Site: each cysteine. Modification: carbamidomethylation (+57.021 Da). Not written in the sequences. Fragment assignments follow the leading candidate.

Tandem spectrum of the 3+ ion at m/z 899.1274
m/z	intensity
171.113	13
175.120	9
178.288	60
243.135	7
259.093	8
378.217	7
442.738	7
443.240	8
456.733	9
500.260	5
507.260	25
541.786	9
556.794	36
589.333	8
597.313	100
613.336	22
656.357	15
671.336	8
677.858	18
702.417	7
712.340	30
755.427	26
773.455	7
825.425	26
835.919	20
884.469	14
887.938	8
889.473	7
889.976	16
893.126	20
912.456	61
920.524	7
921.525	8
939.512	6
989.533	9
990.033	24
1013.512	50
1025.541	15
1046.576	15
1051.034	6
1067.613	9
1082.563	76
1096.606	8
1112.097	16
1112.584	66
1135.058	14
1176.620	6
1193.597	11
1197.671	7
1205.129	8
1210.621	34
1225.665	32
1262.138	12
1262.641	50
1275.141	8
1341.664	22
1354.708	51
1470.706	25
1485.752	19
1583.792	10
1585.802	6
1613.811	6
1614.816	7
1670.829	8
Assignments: y1 175.12 | y4 500.26 | y5 597.31 | y6 712.34 | y7 825.43 | y8 912.46 | y8++ 456.73 | y9 1025.54 | y10 1082.56 | y10++ 541.79 | y11 1210.62 | y12 1341.66 | y12++ 671.34 | y13 1470.71 | y14 1583.79 | b6 656.36 | b7 755.43 | b7++ 378.22 | b8 884.47 | b8++ 442.74 | b9 1013.51 | b9++ 507.26 | b10 1112.58 | b10++ 556.79 | b11 1225.67 | b11++ 613.34 | b12 1354.71 | b12++ 677.86 | b13 1485.75 | b14 1613.81 | b15 1670.83 | b15++ 835.92 | y11-NH3 1193.60 | a11 1197.67 | parent-H2O+++ 893.13 | internal AV 171.11 | internal IE 243.14 | internal EE 259.09 | b14 isotope 1614.82
Best candidate: RISPMAVEEVIEMQGLSLDPTSHR
Assignment confidence: high
Alternative assignments: none found
Calculated monoisotopic mass: 2694.3469 Da
Explained intensity: 74%
Bond coverage: 16 of 23

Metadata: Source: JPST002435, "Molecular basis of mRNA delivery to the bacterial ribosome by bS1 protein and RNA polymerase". Sample organism: Escherichia coli. Experimental condition: fraction: peptide SEC fraction 7. For digestion, trypsin was used. Instrument and fragmentation method: Orbitrap Fusion Lumos, HCD.